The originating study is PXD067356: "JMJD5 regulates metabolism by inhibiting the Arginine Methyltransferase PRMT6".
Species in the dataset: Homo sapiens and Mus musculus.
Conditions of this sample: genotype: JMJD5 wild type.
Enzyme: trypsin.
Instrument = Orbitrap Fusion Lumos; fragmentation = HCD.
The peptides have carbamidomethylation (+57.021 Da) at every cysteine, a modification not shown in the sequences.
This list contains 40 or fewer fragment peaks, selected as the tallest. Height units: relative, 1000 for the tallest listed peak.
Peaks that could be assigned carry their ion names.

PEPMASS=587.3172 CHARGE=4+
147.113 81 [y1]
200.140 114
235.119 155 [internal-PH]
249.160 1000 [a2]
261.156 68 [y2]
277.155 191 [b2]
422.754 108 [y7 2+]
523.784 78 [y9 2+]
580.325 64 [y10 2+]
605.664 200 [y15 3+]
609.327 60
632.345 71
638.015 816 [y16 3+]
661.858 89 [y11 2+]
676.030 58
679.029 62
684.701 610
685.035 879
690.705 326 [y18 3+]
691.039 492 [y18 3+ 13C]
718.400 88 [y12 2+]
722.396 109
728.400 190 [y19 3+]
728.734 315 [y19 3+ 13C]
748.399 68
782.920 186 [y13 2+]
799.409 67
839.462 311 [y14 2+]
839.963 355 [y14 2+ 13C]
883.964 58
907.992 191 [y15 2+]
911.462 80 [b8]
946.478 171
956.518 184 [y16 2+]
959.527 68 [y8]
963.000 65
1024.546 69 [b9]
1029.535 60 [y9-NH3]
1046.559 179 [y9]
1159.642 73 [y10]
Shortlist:
  YLGTPHLELYLSDSLRNLNK - secure, 99%
PTMs: none; Monoisotopic mass: 2345.2379 Da; Explained intensity: 72%; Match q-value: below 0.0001; Source protein: Protein FAM83D (FAM83D, Q9H4H8); Location: 510-529; Species: Homo sapiens; Neutral mass: 2345.240 Da